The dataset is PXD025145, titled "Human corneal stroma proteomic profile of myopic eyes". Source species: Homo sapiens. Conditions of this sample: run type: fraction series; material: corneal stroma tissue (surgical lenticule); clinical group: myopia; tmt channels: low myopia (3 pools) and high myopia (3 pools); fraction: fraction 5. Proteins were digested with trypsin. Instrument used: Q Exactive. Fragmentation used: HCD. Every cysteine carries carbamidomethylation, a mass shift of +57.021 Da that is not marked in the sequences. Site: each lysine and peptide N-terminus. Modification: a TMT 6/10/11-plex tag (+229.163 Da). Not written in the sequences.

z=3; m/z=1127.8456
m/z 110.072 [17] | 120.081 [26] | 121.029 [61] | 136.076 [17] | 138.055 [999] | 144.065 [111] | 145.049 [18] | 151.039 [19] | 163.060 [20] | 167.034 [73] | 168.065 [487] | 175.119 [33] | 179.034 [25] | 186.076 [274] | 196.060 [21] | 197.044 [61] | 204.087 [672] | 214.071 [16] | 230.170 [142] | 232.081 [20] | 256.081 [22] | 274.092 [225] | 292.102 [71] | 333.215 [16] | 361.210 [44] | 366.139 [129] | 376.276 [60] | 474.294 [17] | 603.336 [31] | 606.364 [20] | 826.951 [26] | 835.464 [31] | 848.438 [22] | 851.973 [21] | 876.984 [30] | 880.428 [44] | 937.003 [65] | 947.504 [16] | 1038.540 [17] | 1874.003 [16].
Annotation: 376.276: y1, 606.364: y3, 361.210: b1, 474.294: b2, 603.336: b3, 333.215: a1, 138.055: oxonium HexNAc fragment, 144.065: oxonium HexNAc fragment, 168.065: oxonium HexNAc-2H2O, 186.076: oxonium HexNAc-H2O, 204.087: oxonium HexNAc, 274.092: oxonium NeuAc-H2O, 292.102: oxonium NeuAc, 366.139: oxonium HexHexNAc, 835.464: Y0^2, 937.003: Y1^2, 1038.540: Y2^2, 136.076: imm. Y, 230.170: intact tag
Best candidate: MLEAYN[Glycan:HexNAc3Hex5NeuAc1]LTEK picked at isotope +1 (prob. 90%)
Cleavages seen: 5 of 9
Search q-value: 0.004
Residues whose order the peaks leave open: A4-L7, T8-E9